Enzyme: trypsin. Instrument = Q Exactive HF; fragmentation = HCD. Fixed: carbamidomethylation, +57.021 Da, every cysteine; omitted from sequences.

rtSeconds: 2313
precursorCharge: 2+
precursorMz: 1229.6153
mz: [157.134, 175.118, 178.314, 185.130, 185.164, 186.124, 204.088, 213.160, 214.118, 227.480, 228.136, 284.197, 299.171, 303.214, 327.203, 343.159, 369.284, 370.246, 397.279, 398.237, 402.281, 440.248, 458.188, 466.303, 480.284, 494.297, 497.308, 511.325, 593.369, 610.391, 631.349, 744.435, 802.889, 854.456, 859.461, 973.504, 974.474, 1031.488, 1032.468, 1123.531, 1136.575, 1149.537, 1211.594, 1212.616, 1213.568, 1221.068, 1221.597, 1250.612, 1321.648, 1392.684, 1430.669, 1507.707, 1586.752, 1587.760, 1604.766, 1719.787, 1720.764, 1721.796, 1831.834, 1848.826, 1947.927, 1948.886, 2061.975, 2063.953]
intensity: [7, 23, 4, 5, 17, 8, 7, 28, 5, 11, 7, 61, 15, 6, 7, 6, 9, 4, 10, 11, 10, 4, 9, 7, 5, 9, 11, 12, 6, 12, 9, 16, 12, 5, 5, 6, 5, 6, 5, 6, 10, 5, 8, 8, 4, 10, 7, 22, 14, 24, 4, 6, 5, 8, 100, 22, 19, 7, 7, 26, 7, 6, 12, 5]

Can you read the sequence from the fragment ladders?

Precursor record: m/z 1229.6153 | charge 2+ | neutral mass 2457.216 Da.

y ladder, read from the C-terminal end, beginning with water plus a proton (19.018):
y1 175.118: +156.100 = R
y2 303.214: +128.096 = K
y3 402.281: +99.067 = V
y5 631.349: +229.068 = tentatively D + N, order unknown
y6 744.435: +113.086 = L/I
y7 859.461: +115.026 = D
y8 973.504: +114.043 = N
y9 1136.575: +163.071 = Y
y10 1250.612: +114.037 = N
y11 1321.648: +71.036 = A
y12 1392.684: +71.036 = A
y13 1507.707: +115.023 = D
y14 1604.766: +97.059 = P
y15 1719.787: +115.021 = D
y16 1848.826: +129.039 = E
Delta mass, final y ion to intact peptide (MH+): 609.40 = a gap that this step does not resolve

We read the b series from the N-terminus, starting from a proton (1.007):
b2 213.160: +212.153 = tentatively L/I + V, order unknown
b3 284.197: +71.037 = A
b4 397.279: +113.082 = L/I
b5 511.325: +114.046 = N
b6 610.391: +99.066 = V
b8 854.456: +244.065 = tentatively D + E, order unknown

Reading, N- to C-terminus: (212.153 Da)ALNVEDPDAANYNDL(229.068 Da)VKR (unresolved stretches are given as masses). L is written for L/I.

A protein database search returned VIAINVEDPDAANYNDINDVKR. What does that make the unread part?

The gap of 212.153 is VI, calculated 212.152.
The gap of 229.068 is ND, calculated 229.070.
The whole peptide comes to 2457.214 Da, against 2457.216 measured.

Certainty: very strong, 99%
Labelled peaks:
| m/z | ion |
|---|---|
| 175.118 | y1 |
| 303.214 | y2 |
| 402.281 | y3 |
| 631.349 | y5 |
| 744.435 | y6 |
| 859.461 | y7 |
| 973.504 | y8 |
| 1136.575 | y9 |
| 1250.612 | y10 |
| 1321.648 | y11 |
| 1392.684 | y12 |
| 1507.707 | y13 |
| 1604.766 | y14 |
| 802.889 | y14^2 |
| 1719.787 | y15 |
| 1848.826 | y16 |
| 1947.927 | y17 |
| 2061.975 | y18 |
| 1031.488 | y18^2 |
| 1123.531 | y20^2 |
| 213.160 | b2 |
| 284.197 | b3 |
| 397.279 | b4 |
| 511.325 | b5 |
| 610.391 | b6 |
| 854.456 | b8 |
| 1586.752 | y14-18 |
| 1587.760 | y14-17 |
| 1831.834 | y16-17 |
| 494.297 | b5-17 |
| 593.369 | b6-17 |
| 185.164 | a2 |
| 369.284 | a4 |
| 157.134 | int. IA-28 |
| 185.130 | int. IA |
| 186.124 | int. NV-28 |
| 214.118 | int. NV |
| 228.136 | int. IN |
| 299.171 | int. AIN |
| 327.203 | int. INV |
| 343.159 | int. NVE |
| 398.237 | int. AINV |
| 458.188 | int. NVED |